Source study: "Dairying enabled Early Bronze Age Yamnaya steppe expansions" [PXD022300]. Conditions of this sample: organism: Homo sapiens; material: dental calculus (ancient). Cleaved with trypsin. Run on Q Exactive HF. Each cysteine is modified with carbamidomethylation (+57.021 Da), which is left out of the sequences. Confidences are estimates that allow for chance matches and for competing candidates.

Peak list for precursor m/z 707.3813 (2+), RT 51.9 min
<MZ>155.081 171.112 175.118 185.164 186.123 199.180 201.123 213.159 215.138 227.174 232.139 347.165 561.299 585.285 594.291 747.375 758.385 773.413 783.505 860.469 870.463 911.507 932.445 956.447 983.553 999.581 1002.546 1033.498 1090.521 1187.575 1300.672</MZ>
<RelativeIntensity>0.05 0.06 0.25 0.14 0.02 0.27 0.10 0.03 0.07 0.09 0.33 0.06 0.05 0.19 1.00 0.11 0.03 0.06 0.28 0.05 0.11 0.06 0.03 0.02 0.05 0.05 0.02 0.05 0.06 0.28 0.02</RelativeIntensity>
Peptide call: LIPGTGQWTLN[+0.9840]GR
Confidence in the match: near certain, 99%
Other candidates: -
PTMs: deamidation on N11 | Elemental formula: C63H100N18O19 | Calculated mass: 1412.7412 Da | Error: +4.8 ppm | Matched intensity: 72% | Backbone bonds with an ion: 9 of 12 | Observed mass: 1412.748 Da
Fragment ions:
594.291 → y11++
232.139 → y2+
1187.575 → y11+
199.180 → a2+
175.118 → y1+
585.285 → y11-H2O++
747.375 → y6+
227.174 → b2+
215.138 → TL internal
1090.521 → y10+
347.165 → y3+
561.299 → y5+
1033.498 → y9+
155.081 → PG internal
932.445 → y8+